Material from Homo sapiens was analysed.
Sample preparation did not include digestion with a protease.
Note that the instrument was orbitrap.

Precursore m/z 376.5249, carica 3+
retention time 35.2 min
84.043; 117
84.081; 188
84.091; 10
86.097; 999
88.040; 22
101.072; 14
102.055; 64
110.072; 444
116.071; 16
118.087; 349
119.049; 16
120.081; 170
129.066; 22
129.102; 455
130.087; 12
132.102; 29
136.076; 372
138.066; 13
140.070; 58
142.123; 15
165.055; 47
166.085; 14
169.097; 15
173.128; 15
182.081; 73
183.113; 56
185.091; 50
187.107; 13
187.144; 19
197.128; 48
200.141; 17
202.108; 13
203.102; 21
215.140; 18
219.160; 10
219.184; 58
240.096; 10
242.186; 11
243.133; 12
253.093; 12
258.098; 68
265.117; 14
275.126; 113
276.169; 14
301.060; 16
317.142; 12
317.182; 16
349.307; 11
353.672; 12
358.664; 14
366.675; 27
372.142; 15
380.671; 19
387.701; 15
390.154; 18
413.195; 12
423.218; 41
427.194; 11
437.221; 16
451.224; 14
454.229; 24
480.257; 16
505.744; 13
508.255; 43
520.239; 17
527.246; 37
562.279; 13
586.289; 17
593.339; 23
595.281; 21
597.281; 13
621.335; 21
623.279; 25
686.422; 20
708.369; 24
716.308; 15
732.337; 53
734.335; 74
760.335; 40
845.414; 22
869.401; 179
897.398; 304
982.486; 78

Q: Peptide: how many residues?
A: Peptide length = 9 residues.

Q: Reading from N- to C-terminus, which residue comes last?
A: V, valine.

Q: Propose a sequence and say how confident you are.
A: HHDSRTYLV
How sure: 98%

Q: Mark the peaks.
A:
86.097: immonium L/I
88.040: immonium D
110.072: immonium H
118.087: y1
136.076: immonium Y
138.066: b2(2+)
253.093: int HD
265.117: int TY
275.126: b2
317.142: b5(2+)
358.664: b6-H2O(2+)
372.142: b3-H2O
390.154: b3
505.744: b8(2+)
508.255: int SRTY
734.335: b6
869.401: a7
897.398: b7

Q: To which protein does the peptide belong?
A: KATNB1-like protein 1 (KATNBL1, Q9H079), residues 115 to 123.

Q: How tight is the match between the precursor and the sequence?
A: The theoretical m/z is 376.5246, which gives an error of +0.8 ppm.

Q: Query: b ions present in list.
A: b2, b3, b5, b6, b7 and b8.

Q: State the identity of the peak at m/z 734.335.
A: At m/z 734.335: b6, corresponding to the first 6 residues (HHDSRT), charge 1+.